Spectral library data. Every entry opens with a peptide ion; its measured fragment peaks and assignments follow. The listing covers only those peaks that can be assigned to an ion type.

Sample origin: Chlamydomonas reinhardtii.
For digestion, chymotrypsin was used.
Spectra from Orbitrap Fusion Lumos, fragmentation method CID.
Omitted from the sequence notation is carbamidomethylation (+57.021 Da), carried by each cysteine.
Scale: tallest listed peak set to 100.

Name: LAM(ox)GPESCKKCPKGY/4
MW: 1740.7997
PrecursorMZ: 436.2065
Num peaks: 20
157.133 7 a2
185.128 8 b2
312.643 2 y5^2
332.164 3 b3
376.516 17 y9^3
389.185 2 b4
420.207 10 prec-64^4
420.458 12 prec-64^4 iso1
451.880 3 y11^3
464.249 2 y4
470.888 28 y12^3
519.900 100 y13^3
520.754 3 y8^2
543.579 52 y14^3
564.270 16 y9^2
615.281 4 b6
619.787 3 y10-18^2
628.792 3 y10^2
677.318 2 y11^2
705.829 10 y12^2
Match probability: 0.99